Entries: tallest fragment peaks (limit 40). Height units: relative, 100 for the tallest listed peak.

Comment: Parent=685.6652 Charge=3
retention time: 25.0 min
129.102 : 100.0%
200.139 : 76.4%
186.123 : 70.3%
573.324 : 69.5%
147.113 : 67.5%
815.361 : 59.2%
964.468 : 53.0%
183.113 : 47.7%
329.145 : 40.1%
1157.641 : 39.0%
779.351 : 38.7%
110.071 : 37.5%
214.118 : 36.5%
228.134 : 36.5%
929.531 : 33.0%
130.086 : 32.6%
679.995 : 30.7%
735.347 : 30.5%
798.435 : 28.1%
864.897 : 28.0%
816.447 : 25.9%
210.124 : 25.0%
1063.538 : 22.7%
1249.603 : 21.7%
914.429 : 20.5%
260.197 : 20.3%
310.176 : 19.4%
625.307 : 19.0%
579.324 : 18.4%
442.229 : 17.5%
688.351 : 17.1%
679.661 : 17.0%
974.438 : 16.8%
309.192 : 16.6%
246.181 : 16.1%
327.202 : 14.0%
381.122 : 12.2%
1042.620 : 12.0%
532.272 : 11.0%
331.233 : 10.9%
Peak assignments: 129.102: y1-H2O+ | 200.139: a2+ | 186.123: int. GK | 147.113: y1+ | 815.361: y15++ | 964.468: y9+ | 779.351: y7+ | 228.134: b2+ | 130.086: y1-NH3+ | 679.995: precursor-NH3+++ | 735.347: y14++ | 864.897: y16++ | 210.124: b2-H2O+ | 1063.538: y10+ | 1249.603: y12+ | 914.429: y17++ | 260.197: y2+ | 310.176: b3-NH3+ | 625.307: y12++ | 679.661: precursor-H2O+++ | 974.438: b9-H2O+ | 309.192: b3-H2O+ | 327.202: b3+ | 381.122: int. C[Carbamidomethyl]GY | 532.272: y10++ | 331.233: y3+
Best hit: QVVVC[Carbamidomethyl]GYGEVGKGC[Carbamidomethyl]C[Carbamidomethyl]AALK, probability 0.99
Modified residues: carbamidomethylation on C5, carbamidomethylation on C14 and carbamidomethylation on C15
Theoretical neutral mass: 2053.9747 Da
Backbone bonds with an ion: 11 of 18
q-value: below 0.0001
Order not fixed by the main ion series: Q1-V2, G6-Y7, G8-E9, G11-K12, G13-A16

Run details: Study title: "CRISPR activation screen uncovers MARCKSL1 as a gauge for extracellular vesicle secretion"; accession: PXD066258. The biological source of the sample is Homo sapiens. Protease: trypsin. These are HCD spectra.